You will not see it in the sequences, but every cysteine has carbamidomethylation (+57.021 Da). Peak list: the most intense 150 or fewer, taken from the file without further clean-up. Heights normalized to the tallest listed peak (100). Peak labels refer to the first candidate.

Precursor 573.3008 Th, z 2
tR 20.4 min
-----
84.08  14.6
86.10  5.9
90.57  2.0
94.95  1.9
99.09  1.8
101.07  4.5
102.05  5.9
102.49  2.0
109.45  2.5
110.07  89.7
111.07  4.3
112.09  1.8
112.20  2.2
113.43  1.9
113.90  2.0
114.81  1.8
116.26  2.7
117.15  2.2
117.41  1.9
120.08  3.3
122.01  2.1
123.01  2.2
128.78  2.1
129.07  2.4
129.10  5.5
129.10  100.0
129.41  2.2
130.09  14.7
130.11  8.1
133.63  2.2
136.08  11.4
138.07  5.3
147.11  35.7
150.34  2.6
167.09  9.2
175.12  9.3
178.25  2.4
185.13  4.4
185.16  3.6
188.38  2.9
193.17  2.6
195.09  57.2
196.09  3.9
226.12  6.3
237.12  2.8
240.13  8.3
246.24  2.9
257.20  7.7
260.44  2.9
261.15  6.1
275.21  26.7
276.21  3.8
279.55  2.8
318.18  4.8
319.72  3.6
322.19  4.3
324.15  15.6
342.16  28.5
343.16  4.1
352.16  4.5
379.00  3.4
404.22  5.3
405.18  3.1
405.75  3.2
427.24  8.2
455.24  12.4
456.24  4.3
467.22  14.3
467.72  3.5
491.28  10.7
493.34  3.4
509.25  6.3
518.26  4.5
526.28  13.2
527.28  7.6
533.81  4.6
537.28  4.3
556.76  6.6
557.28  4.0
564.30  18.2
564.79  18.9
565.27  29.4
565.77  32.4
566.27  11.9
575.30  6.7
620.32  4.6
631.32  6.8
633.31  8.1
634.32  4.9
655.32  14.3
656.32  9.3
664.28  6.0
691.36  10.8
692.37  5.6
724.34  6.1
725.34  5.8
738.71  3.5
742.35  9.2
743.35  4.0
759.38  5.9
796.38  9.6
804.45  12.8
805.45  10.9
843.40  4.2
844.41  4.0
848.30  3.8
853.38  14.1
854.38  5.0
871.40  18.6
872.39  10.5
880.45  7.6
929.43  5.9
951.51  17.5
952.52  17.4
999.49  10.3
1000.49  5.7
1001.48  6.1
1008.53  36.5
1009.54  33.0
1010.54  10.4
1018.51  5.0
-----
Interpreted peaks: y(1) at 147.11; y(2) at 275.21; y(4) at 491.28; y(5) at 620.32; y(6) at 691.36; y(7) at 804.45; y(8) at 951.51; y(9) at 1008.53; b(2) at 195.09; b(3) at 342.16; b(4) at 455.24; b(5) at 526.28; b(6) at 655.32; b(7) at 742.35; b(8) at 871.40; b(9) at 999.49; y(1)-H2O at 129.10; y(1)-NH3 at 130.09; y(2)-H2O at 257.20; b(3)-H2O at 324.15; b(7)-H2O at 724.34; b(8)-H2O at 853.38; a(2) at 167.09; a(4) at 427.24; a(8) at 843.40; parent-H2O++ at 564.30; internal-LA at 185.13; internal-GFL at 318.18; imm. K-NH3 at 84.08; imm. L/I at 86.10; imm. E at 102.05; imm. H at 110.07; imm. F at 120.08; imm. H iso1 at 111.07; y(1)-H2O iso1 at 130.11; b(2) iso1 at 196.09; y(2) iso1 at 276.21; b(3) iso1 at 343.16; b(4) iso1 at 456.24; b(5) iso1 at 527.28; parent-H2O++ iso1 at 564.79; b(6) iso1 at 656.32; y(6) iso1 at 692.37; b(7)-H2O iso1 at 725.34; b(7) iso1 at 743.35; y(7) iso1 at 805.45; a(8) iso1 at 844.41; b(8)-H2O iso1 at 854.38; b(8) iso1 at 872.39; y(8) iso1 at 952.52; b(9) iso1 at 1000.49; y(9) iso1 at 1009.54; y(9) iso2 at 1010.54
ID: HGFLAESEKK (confidence 99%)
Formula: C51H80N14O16
Calculated monoisotopic mass: 1144.5877 Da
Mass error: -0.5 ppm
Intensity explained: 70%
Cleavages seen: 9 of 9
Organism: Prevotella intermedia
Neutral mass: 1144.587 Da
Order taken from the database: none

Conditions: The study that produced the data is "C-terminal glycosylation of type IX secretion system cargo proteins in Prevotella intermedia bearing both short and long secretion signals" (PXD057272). Taxonomy: Prevotella intermedia ATCC 25611 = DSM 20706. Conditions of this sample: strain: ATCC 25611; medium: brain-heart infusion and tryptic soy broth with hemin, vitamin K and cysteine; time: 24 h growth. The enzyme used for digestion was trypsin. Data were collected on Orbitrap Fusion Lumos.